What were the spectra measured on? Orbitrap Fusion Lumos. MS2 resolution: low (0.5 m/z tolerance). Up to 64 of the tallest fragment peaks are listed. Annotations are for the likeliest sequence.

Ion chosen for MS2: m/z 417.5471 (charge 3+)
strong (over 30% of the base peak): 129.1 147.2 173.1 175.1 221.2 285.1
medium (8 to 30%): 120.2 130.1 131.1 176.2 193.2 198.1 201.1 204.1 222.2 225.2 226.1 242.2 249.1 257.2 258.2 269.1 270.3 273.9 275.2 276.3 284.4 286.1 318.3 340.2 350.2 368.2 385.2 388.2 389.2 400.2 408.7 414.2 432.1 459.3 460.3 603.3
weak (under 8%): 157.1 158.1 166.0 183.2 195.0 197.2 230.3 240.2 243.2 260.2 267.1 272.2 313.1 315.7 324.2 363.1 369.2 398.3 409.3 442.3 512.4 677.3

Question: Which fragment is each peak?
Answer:
120.2 → F immonium
129.1 → y1-H2O
147.2 → y1
230.3 → y4++
257.2 → y2-H2O or a2
267.1 → b2-H2O
273.9 → y5++ or y8+++
275.2 → y2
285.1 → b2
388.2 → y3
414.2 → b3-H2O
432.1 → b3 or b8++
442.3 → y4-NH3
459.3 → y4
603.3 → y6

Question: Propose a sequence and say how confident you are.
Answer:
#1 M[Oxidation]HFESGSALKK [very high]

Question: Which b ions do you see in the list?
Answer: b2.

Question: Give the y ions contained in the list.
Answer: y1, y2, y3, y4 and y6.

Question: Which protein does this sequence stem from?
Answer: Ubiquitin carboxyl-terminal hydrolase isozyme L3 (Uchl3, Q91Y78), residues 111 to 121.